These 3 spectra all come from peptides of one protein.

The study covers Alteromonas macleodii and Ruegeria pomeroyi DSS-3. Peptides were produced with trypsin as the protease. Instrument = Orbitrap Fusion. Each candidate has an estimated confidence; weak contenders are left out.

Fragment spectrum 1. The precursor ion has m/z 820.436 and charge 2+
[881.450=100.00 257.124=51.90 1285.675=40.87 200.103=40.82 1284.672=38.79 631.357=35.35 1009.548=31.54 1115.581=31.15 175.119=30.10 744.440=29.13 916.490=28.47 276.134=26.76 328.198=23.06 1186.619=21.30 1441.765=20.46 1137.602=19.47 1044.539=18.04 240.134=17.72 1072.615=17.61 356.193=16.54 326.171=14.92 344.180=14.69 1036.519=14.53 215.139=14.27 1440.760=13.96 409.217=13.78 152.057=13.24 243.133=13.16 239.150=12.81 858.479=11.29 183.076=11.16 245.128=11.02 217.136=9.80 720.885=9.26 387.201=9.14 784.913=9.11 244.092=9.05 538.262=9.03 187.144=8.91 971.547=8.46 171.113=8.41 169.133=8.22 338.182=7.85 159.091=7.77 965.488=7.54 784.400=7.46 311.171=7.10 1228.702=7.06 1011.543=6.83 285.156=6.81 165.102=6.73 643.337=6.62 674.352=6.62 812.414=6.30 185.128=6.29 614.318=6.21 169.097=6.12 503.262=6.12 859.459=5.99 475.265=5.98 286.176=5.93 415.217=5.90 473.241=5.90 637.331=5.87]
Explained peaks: y_1 +R 175.119 | y_3 +FS 409.217 | y_4 +E 538.262 | y_5 +V 637.331 | y_6 +F 784.400 | y_7 +P 881.450 | y_8 +K 1009.548 | y_9 +Q 1137.602 | y_10 +F 1284.672 | y_12 +GV 1440.760 | y_12 2+ 720.885 | y_13 2+ +Q 784.913 | b_2 +AQ 200.103 | b_3 +G 257.124 | b_4 +V 356.193 | b_5 +F 503.262 | b_2-NH3 183.076 | b_4-H2O 338.182 | a_4 328.198 | a_5 475.265 | PF internal 245.128 | FQ internal 276.134 | QGV internal 285.156 | PFVE internal 473.241 | y_10 isotope 1285.675 | y_12 isotope 1441.765
Candidates:
1. AQGVFQKPFVEFSR, 99%

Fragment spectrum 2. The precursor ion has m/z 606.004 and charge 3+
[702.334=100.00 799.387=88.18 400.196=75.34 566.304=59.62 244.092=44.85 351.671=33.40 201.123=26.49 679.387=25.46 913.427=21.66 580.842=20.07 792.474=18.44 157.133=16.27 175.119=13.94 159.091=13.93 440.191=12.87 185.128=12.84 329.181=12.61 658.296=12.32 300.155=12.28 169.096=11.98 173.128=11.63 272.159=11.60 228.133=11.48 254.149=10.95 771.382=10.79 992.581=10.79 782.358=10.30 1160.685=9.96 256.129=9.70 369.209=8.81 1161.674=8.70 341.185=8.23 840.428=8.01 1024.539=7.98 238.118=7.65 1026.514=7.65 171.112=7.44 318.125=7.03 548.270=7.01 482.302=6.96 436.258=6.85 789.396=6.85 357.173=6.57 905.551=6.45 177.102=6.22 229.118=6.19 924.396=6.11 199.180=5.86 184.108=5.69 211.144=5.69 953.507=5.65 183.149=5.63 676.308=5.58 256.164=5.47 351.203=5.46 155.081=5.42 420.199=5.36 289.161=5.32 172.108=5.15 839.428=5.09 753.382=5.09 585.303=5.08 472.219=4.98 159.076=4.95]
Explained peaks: y_5 566.304 | y_6 +L 679.387 | y_7 +I 792.474 | y_8 +L 905.551 | y_9 +S 992.581 | y_11 +PA 1160.685 | y_11 2+ 580.842 | b_3 +AGD 244.092 | b_4 +L 357.173 | b_8 753.382 | b_11 +ASL 1024.539 | a_4 329.181 | PAS-H2O internal 238.118 | PAS internal 256.129 | DLA internal 300.155 | PQGH internal 420.199
Candidates:
1. AGDLADLPASLILPQGHK, 99%
Likely also present: IGTMWSIINPPGC[+57.0215]VNR, charge 3, m/z 605.64; its peaks: b_2 171.112 | y_1 175.119 | b_3 272.159 | y_2 289.161 | b_6 676.308 | y_6 702.334 | b_7 789.396 | y_7 799.387 | y_8 913.427 | y_9 1026.514

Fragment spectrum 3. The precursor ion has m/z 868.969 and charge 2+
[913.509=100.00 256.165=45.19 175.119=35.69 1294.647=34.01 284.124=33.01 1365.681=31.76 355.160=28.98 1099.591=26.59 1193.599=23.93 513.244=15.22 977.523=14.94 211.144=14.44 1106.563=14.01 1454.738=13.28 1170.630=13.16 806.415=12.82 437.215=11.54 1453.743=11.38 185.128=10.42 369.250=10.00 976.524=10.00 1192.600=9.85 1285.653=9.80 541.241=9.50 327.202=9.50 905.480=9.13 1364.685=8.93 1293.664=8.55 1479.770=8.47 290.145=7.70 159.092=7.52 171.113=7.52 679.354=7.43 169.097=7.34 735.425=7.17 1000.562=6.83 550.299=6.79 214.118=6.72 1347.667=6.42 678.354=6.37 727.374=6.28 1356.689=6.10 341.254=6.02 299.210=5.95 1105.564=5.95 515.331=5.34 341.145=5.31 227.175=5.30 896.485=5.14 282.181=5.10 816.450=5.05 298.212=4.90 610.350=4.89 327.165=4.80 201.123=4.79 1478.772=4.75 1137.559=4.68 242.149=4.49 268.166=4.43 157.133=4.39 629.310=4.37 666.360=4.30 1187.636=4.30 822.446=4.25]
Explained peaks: y_1 +R 175.119 | y_4 +LLN 515.331 | y_7 +TAE 816.450 | y_8 +P 913.509 | y_9 +W 1099.591 | y_9 2+ 550.299 | y_10 +A 1170.630 | y_11 +D 1285.653 | y_12 +A 1356.689 | y_13 +P 1453.743 | y_13 2+ 727.374 | b_2 +LG 171.113 | y_8-NH3 896.485 | b_8-H2O 806.415 | GLP internal 268.166 | LPA internal 282.181 | PAD internal 284.124 | PADA internal 355.160 | PADAW internal 541.241 | W immonium 159.092 | y_13 isotope 1454.738
Candidates:
1. LGLPADAWPTAELLNR, 99%

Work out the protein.
Lytic murein transglycosylase (SPO3226, Q5LNH9, Ruegeria pomeroyi).

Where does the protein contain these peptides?
AQGVFQKPFVEFSR (65-78), AGDLADLPASLILPQGHK (265-282), LGLPADAWPTAELLNR (371-386).

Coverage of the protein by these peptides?
They cover 48 of 387 residues (12%).